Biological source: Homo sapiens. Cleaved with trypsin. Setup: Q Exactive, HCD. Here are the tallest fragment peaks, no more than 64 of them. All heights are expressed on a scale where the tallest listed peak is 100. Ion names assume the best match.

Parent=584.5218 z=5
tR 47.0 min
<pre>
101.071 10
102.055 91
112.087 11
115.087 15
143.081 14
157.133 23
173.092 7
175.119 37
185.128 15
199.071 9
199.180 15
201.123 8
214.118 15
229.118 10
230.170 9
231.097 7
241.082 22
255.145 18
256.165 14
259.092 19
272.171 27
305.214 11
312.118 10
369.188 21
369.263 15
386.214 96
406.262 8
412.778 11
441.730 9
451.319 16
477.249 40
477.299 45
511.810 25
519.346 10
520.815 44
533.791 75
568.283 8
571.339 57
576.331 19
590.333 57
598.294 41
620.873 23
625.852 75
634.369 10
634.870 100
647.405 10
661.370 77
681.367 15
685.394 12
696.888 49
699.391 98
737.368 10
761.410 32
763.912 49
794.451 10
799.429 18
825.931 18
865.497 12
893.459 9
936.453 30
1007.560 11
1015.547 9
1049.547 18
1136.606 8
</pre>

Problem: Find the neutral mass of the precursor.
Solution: First m/z − 1.00728, then × 5: 2917.573 Da.

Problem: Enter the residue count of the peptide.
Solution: It contains 21 residues.

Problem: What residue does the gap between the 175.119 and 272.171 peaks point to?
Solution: Subtraction gives 97.052, which matches the residue mass of proline (P) (97.053).

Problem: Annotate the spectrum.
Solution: 634.870 -> b6²⁺; 699.391 -> b7²⁺; 386.214 -> y3; 102.055 -> imm E; 661.370 -> y12²⁺; 533.791 -> y9²⁺; 625.852 -> y11²⁺; 590.333 -> y10²⁺; 763.912 -> b8²⁺; 696.888 -> y13²⁺; 477.299 -> b3²⁺; 520.815 -> b4²⁺; 598.294 -> y5; 477.249 -> y8²⁺; 175.119 -> y1; 761.410 -> y14²⁺; 272.171 -> y2; 511.810 -> b4-H2O²⁺; 157.133 -> internal-AI-CO; 241.082 -> internal-EE-H2O; 369.188 -> y3-NH3; 259.092 -> internal-EE; 576.331 -> b5-H2O²⁺; 825.931 -> y15²⁺; 255.145 -> y2-NH3; 1049.547 -> y9-NH3; 799.429 -> b9²⁺; 369.263 -> b1²⁺; 115.087 -> internal-AA-CO; 185.128 -> internal-AI; 214.118 -> internal-AAA; 143.081 -> internal-AA; 256.165 -> internal-AAI; 112.087 -> imm R-NH3; 305.214 -> cleaved tag; 412.778 -> b2²⁺; 229.118 -> internal-EV; 737.368 -> y6-NH3; 101.071 -> imm Q; 441.730 -> y7²⁺; 201.123 -> internal-EV-CO; 231.097 -> internal-EE-CO

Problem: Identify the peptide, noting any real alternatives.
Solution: [TMTpro]-K[TMTpro]SESEVEEAAAIIAQRPDNPR (prob. 99%)

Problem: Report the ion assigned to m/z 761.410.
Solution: Peak m/z 761.410 -> y14²⁺: the last 14 residues (EAAAIIAQRPDNPR), charge 2+.

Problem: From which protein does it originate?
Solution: Drebrin (DBN1, Q16643), residues 271 to 291.